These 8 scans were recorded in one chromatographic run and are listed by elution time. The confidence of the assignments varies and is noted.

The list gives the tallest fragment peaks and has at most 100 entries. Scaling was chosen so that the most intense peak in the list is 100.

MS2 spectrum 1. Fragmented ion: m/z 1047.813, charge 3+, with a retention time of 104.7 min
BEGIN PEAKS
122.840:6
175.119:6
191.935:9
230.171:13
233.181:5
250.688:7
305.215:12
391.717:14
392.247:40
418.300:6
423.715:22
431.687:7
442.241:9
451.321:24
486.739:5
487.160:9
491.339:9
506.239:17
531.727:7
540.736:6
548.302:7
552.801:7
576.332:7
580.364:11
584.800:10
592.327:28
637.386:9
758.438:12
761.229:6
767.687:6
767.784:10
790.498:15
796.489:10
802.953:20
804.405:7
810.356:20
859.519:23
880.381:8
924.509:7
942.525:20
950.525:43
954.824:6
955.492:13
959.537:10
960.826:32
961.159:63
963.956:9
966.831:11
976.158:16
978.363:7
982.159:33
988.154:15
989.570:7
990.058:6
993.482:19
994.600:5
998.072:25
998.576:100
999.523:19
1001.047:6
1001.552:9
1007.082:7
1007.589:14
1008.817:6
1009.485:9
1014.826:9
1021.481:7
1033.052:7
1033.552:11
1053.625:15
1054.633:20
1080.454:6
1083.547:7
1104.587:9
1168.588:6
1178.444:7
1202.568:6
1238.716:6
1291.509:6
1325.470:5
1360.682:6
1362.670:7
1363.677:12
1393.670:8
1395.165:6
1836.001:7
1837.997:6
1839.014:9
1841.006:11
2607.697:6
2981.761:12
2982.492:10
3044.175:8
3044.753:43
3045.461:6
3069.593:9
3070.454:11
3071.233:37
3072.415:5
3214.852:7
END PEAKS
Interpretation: (tmtpro)-SSS(ph)C(cam)GDAELLGQATLPVGS(ph)PSRPM(ox)SR selected as M+1 (tentative) or (tmtpro)-SS(ph)SC(cam)GDAELLGQATLPVGS(ph)PSRPM(ox)SR selected as M+1 (doubtful) or (tmtpro)-S(ph)SSC(cam)GDAELLGQATLPVGS(ph)PSRPM(ox)SR selected as M+1 (doubtful)
The doubt is over which residue is modified.
Observed mass: 3140.417 Da (M+1 peak)
Fragment matches for the first candidate: 175.119 [y1] | 305.215 [tag ion] | 391.717 [y7-CH4SO++] | 392.247 [b1] | 423.715 [y7++] | 442.241 [y4-CH4SO] | 486.739 [y9-H3PO4++] | 506.239 [y4] | 548.302 [b3-H3PO4] | 584.800 [y11-H3PO4++] | 880.381 [b6-H3PO4] | 978.363 [b6] | 1014.826 [parent-H3PO4+++] | 1033.052 [y20-H3PO4++] | 1033.552 [y20-H3PO4++ M+1] | 1080.454 [b8-H3PO4] | 1168.588 [y11-H3PO4] | 1178.444 [b8] | 1202.568 [y11-CH4SO] | 1291.509 [b9]

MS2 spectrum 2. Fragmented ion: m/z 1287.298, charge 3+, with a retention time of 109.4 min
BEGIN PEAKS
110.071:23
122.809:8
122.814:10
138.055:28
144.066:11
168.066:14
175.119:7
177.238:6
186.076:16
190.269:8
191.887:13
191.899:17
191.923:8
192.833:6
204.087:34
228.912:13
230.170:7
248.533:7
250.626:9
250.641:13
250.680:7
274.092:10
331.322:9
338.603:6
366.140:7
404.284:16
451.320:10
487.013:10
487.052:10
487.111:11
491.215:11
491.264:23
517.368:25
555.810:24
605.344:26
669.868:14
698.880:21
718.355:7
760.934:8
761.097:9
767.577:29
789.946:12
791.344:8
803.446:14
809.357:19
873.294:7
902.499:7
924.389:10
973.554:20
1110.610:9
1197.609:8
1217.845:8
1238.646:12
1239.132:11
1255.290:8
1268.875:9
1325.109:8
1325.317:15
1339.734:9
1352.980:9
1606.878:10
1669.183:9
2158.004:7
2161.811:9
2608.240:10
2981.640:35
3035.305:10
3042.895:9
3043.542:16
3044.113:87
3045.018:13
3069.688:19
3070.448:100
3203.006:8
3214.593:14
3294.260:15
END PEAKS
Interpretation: (tmtpro)-VIPTEEHVEGPLPS(ph)PVTNGTSPAQLN(deam)GGSVC(cam)SSR selected as M+1 (leaning)
Observed mass: 3858.872 Da (M+1 peak)
Fragment matches: 110.071 [H immonium] | 175.119 [y1] | 404.284 [b1] | 517.368 [b2] | 555.810 [b7++] | 605.344 [b8++] | 669.868 [b9++] | 791.344 [y8-H2O] | 803.446 [b12++] | 809.357 [y8] | 924.389 [y9] | 973.554 [b6] | 1110.610 [b7]

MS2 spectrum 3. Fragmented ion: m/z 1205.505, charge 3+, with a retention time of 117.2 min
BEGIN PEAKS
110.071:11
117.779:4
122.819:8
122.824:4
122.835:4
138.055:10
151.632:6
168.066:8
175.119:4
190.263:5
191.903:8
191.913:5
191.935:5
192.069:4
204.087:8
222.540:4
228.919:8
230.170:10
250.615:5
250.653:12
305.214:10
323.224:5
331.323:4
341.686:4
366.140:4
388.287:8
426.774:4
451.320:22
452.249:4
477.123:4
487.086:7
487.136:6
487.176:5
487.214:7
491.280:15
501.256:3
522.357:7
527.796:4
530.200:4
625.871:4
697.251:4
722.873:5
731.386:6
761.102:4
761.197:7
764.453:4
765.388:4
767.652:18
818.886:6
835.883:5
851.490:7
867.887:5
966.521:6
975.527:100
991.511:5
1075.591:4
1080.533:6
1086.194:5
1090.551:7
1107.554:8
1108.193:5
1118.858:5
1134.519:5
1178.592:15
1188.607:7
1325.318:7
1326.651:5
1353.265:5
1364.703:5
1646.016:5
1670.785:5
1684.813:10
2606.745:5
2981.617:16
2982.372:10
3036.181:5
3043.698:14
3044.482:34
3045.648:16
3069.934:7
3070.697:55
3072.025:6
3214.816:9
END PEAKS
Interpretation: (tmtpro)-M(ox)GQAGS(ph)T(ph)IS(ph)NSHAQPFDFPDDSQNAK(tmtpro) (doubtful) or (tmtpro)-M(ox)GQAGS(ph)TIS(ph)NS(ph)HAQPFDFPDDSQNAK(tmtpro) (doubtful) or (tmtpro)-M(ox)GQAGS(ph)T(ph)ISNS(ph)HAQPFDFPDDSQNAK(tmtpro) (doubtful) or (tmtpro)-M(ox)GQAGST(ph)IS(ph)NS(ph)HAQPFDFPDDSQNAK(tmtpro) (doubtful)
The doubt is over which residue is modified.
Observed mass: 3613.493 Da
Fragment matches for the first candidate: 110.071 [H immonium] | 305.214 [tag ion] | 451.320 [y1] | 452.249 [b1] | 522.357 [y2] | 764.453 [y4] | 765.388 [b5] | 851.490 [y5] | 966.521 [y6] | 1178.592 [y8] | 1684.813 [y12]

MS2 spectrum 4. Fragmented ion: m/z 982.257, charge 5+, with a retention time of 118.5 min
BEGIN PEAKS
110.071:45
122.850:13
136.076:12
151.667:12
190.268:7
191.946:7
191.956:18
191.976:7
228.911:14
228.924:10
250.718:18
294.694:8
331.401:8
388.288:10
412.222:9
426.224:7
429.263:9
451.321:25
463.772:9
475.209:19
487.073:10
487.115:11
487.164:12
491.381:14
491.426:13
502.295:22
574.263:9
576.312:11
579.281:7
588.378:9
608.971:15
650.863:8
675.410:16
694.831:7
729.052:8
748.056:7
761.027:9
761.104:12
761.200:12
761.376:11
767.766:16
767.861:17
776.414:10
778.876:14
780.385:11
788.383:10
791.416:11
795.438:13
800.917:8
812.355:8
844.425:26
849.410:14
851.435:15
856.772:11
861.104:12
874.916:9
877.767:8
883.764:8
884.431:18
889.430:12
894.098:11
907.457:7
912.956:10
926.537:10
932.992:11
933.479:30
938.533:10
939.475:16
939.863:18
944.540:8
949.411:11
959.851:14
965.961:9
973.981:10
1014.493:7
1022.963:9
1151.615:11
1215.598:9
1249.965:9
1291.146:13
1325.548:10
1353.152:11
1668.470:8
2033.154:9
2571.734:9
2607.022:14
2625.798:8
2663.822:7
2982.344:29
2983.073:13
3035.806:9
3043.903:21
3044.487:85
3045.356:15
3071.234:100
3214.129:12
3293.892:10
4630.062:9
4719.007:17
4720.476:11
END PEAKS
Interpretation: (tmtpro)-QS(ph)PDHPTLGASVLHITENGPTEVDYS(ph)PSDIQDS(ph)SLSHK(tmtpro) (leaning) or (tmtpro)-QS(ph)PDHPTLGASVLHIT(ph)ENGPTEVDYSPSDIQDSS(ph)LSHK(tmtpro) (doubtful)
The doubt is over which residue is modified.
Observed mass: 4906.249 Da
Fragment matches for the first candidate: 110.071 [H immonium] | 136.076 [Y immonium] | 294.694 [y2++] | 426.224 [b5-H3PO4++] | 429.263 [y5-H2O++] | 451.321 [y1] | 475.209 [b5++] | 502.295 [b2-H3PO4] | 574.263 [b7++] | 579.281 [y7++] | 588.378 [y2] | 608.971 [b14+++] | 650.863 [y9-H3PO4++] | 675.410 [y3] | 694.831 [b10++] | 761.376 [b18+++] | 778.876 [b12-H2O++] | 780.385 [b19+++] | 795.438 [b13-H3PO4++] | 812.355 [b4] | 844.425 [b13++] | 849.410 [y12++] | 851.435 [b5-H3PO4] | 889.430 [b22+++] | 912.956 [b14++] | 949.411 [b5] | 1022.963 [y15-H3PO4++]

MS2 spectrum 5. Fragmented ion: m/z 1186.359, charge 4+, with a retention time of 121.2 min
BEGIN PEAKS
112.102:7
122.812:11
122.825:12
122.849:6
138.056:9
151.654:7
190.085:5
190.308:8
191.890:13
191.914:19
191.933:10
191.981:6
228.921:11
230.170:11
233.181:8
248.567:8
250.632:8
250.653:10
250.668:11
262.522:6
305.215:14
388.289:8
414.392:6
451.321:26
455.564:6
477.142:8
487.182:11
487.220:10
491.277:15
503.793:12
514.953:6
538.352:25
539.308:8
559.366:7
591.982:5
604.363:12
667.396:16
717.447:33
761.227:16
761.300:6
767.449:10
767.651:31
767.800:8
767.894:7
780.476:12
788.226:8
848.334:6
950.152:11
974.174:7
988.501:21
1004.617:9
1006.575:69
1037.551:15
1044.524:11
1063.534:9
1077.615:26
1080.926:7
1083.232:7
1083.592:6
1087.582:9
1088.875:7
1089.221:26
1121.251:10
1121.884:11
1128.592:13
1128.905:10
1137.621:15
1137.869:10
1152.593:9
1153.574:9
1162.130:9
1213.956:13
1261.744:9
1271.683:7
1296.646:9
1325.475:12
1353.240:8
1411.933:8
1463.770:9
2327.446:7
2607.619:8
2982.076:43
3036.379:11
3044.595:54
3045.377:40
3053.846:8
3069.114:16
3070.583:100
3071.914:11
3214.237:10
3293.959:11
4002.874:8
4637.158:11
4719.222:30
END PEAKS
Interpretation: (tmtpro)-VEAIPNS(ph)K(tmtpro)SEEETS(ph)PLVTHQNPAGPVAIAPELESK(tmtpro) selected as M+1 (doubtful) or (tmtpro)-VEAIPNSK(tmtpro)S(ph)EEETS(ph)PLVTHQNPAGPVAIAPELESK(tmtpro) selected as M+1 (doubtful) or (tmtpro)-VEAIPNSK(tmtpro)SEEET(ph)S(ph)PLVTHQNPAGPVAIAPELESK(tmtpro) selected as M+1 (doubtful) or (tmtpro)-VEAIPNSK(tmtpro)SEEETS(ph)PLVT(ph)HQNPAGPVAIAPELESK(tmtpro) selected as M+1 (doubtful)
The doubt is over which residue is modified.
Observed mass: 4741.407 Da (M+1 peak)
Fragment matches for the first candidate: 305.215 [tag ion] | 451.321 [y1] | 503.793 [y6++] | 538.352 [y2] | 539.308 [y7++] | 604.363 [b3] | 667.396 [y3] | 717.447 [b4] | 780.476 [y4] | 1006.575 [y6] | 1077.615 [y7] | 1261.744 [y9]

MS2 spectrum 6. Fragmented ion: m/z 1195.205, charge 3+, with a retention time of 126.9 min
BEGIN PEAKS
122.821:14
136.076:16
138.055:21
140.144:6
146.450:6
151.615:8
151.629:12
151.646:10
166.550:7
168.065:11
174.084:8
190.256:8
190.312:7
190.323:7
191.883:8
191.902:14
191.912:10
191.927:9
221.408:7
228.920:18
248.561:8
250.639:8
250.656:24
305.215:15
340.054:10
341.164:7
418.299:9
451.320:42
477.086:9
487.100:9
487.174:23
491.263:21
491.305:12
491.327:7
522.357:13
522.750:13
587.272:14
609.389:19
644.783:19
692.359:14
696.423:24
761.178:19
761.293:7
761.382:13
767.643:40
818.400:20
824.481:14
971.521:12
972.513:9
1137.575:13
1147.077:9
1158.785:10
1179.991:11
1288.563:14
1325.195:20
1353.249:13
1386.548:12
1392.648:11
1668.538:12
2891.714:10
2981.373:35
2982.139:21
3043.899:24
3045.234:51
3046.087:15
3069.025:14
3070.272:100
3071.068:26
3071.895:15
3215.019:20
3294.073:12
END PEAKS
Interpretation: (tmtpro)-GTGGDS(ph)GPEEDYLSLGAEAC(cam)NFM(ox)QSSAK(tmtpro) selected as M+1 (fairly confident)
Bonds covered: 9 of 27
Observed mass: 3582.593 Da (M+1 peak)
Fragment matches: 136.076 [Y immonium] | 305.215 [tag ion] | 340.054 [internal-GDS(ph)] | 451.320 [y1] | 522.357 [y2] | 609.389 [y3] | 692.359 [b5] | 696.423 [y4] | 761.382 [b6-H3PO4] | 818.400 [b7-H3PO4] | 824.481 [y5] | 971.521 [y6] | 1288.563 [b11-H3PO4] | 1386.548 [b11] | 1392.648 [y9]

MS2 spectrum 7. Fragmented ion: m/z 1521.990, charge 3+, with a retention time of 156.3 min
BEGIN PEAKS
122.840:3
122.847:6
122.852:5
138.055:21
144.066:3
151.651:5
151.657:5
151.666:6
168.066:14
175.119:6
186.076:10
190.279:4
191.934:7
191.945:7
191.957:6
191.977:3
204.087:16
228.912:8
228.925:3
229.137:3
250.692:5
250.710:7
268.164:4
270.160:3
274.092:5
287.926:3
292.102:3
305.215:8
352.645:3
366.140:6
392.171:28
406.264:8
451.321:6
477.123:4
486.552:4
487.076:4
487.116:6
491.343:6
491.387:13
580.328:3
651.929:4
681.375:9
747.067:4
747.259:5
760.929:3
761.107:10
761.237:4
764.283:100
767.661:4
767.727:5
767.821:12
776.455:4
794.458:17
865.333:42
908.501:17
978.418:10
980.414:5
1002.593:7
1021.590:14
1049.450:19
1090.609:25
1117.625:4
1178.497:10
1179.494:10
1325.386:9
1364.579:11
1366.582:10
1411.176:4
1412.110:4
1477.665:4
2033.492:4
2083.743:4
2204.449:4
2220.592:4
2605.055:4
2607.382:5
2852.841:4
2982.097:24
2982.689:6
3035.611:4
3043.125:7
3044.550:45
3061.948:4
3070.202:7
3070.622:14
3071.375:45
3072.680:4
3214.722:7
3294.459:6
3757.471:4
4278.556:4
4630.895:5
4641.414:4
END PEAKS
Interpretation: (tmtpro)-TSSTINLS(ph)PGEVEDEEEDPNSC(cam)GPTGLWEALTPC(cam)N(deam)GC(cam)R (fairly confident)
Bonds covered: 15 of 37
Observed mass: 4562.948 Da
Fragment matches: 175.119 [y1] | 305.215 [tag ion] | 392.171 [y3] | 406.264 [b1] | 580.328 [b3] | 681.375 [b4] | 747.259 [y6-NH3] | 764.283 [y6] | 776.455 [b5-H2O] | 794.458 [b5] | 865.333 [y7] | 908.501 [b6] | 978.418 [y8] | 1021.590 [b7] | 1049.450 [y9] | 1090.609 [b8-H3PO4] | 1178.497 [y10] | 1179.494 [y10 M+1] | 1364.579 [y11] | 1477.665 [y12]

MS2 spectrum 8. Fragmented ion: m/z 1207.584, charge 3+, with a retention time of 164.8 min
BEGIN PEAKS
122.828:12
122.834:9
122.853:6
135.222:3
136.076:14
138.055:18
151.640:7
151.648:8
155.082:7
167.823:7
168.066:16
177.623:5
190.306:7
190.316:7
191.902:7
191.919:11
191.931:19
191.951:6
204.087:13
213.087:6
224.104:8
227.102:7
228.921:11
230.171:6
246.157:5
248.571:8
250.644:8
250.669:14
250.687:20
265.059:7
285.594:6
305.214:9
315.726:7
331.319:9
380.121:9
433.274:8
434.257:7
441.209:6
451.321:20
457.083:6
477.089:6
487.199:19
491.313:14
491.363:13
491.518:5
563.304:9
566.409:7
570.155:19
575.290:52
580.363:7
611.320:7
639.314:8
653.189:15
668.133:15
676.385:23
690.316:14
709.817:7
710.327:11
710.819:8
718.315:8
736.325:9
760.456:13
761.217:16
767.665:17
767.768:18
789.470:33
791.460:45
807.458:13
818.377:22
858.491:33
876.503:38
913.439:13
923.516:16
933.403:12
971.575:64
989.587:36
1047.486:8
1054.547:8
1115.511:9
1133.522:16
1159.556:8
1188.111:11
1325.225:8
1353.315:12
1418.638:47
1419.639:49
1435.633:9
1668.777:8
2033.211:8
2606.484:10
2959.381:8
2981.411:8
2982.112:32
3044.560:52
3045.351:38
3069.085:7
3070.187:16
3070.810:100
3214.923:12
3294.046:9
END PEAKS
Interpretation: (tmtpro)-EELISIPEFS(ph)PVSEM(ox)IPGMSLDQN(deam)GTGNAR selected as M+1 (fairly confident)
Bonds covered: 13 of 29
Observed mass: 3619.730 Da (M+1 peak)
Fragment matches: 246.157 [y2] | 305.214 [tag ion] | 434.257 [b1] | 563.304 [b2] | 575.290 [y6] | 676.385 [b3] | 690.316 [y7] | 709.817 [y14++] | 789.470 [b4] | 818.377 [y8] | 858.491 [b5-H2O] | 876.503 [b5] | 933.403 [y9] | 971.575 [b6-H2O] | 989.587 [b6] | 1115.511 [y11-H2O] | 1133.522 [y11] | 1418.638 [y14] | 1419.639 [y14 M+1] | 2981.411 [b24-CH4SO]

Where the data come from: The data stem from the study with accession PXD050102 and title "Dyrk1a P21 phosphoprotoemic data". The specimen is from Mus musculus. Sample details: material: whole brain; time: postnatal day 21; extract: phosphopeptide immunoaffinity enrichment. Proteins were subjected to digestion with trypsin. Acquired on Orbitrap Fusion with HCD.